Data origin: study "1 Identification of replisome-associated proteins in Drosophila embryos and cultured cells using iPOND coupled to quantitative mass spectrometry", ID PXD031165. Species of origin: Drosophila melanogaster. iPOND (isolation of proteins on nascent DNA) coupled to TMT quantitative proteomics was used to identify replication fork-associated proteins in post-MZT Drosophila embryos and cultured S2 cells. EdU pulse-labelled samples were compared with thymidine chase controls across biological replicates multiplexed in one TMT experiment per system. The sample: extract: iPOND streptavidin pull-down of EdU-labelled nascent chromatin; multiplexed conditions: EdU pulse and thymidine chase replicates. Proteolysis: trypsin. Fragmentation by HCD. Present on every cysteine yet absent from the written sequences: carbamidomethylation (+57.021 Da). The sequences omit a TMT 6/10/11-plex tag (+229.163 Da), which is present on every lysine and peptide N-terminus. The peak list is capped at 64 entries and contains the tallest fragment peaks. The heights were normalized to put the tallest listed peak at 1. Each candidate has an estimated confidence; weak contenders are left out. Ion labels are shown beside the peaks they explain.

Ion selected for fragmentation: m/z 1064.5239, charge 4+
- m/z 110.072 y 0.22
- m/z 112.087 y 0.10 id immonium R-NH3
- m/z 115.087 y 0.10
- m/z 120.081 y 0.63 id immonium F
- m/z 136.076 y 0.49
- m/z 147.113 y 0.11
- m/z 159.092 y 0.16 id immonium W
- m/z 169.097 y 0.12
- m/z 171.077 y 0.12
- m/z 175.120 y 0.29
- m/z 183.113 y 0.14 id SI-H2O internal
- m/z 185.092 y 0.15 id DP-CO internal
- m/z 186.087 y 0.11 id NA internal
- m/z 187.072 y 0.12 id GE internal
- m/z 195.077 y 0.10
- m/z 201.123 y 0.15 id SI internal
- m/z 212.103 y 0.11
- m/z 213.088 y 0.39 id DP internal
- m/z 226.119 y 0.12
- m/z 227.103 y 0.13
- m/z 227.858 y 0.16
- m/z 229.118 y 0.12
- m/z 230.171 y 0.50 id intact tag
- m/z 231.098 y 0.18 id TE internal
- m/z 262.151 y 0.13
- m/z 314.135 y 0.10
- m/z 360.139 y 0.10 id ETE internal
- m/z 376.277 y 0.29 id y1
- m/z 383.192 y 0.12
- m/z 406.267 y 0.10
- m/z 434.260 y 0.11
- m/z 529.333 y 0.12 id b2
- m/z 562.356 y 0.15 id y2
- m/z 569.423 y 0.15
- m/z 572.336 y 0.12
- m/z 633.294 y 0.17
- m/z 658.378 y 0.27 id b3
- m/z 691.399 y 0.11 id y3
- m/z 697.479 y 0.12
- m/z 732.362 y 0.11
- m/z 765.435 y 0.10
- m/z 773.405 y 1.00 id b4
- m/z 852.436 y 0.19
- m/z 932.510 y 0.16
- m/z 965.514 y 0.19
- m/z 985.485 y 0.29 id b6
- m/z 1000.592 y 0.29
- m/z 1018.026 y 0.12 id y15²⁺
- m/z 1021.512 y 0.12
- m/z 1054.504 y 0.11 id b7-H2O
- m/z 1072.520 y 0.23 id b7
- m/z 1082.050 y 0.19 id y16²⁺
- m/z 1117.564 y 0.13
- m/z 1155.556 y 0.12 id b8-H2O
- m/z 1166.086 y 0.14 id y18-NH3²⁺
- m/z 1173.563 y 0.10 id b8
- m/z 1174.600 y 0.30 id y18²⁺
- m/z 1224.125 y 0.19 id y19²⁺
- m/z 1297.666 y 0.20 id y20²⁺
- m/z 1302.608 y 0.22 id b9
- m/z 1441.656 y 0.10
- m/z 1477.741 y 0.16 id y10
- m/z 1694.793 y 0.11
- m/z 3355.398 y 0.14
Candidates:
1) WLEDPDSTETEEFVNAQNSISRPFLENGEEWK - 90%
PTMs: only the fixed ones | Calculated mass: 4254.0435 Da | Bond coverage: 16 of 31 | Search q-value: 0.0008